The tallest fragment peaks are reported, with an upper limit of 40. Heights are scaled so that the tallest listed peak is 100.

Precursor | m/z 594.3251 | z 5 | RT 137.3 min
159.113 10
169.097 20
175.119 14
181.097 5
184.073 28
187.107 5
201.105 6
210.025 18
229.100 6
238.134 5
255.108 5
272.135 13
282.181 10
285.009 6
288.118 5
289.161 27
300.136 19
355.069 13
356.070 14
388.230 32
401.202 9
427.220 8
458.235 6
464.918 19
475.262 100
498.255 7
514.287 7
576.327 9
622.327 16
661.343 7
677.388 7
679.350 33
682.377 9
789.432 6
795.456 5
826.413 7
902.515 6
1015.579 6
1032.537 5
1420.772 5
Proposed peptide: MPAITDALLKFINKYHTAIFGFSVNR
How sure: 90%
Also possible: none
Modified residues: none
Theoretical neutral mass: 2966.5841 Da
Mass error: +1.7 ppm
Share of listed intensity explained: 66%
Backbone bonds with an ion: 9 of 25
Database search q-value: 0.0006
Protein: Apolipoprotein B-100 (apoba, A0A1S3SQ44)
Residues: 4050-4075
Residues whose order the peaks leave open: M1-P2, I4-I19
Labelled peaks:
- int SV-CO, 159.113
- int PA, 169.097
- y1, 175.119
- int SV, 187.107
- a2, 201.105
- b2, 229.100
- y4^2+, 238.134
- y2-NH3, 272.135
- int PAI, 282.181
- int TDA, 288.118
- y2, 289.161
- b3, 300.136
- y3, 388.230
- int AITD, 401.202
- y4-NH3, 458.235
- y4, 475.262
- int PAITD, 498.255
- y5, 622.327
- y6-H2O, 661.343
- y6, 679.350
- y7, 826.413

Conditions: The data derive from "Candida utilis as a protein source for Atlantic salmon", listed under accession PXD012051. Sample from Salmo salar. Proteins were proteolysed with trypsin. Measured on Q Exactive.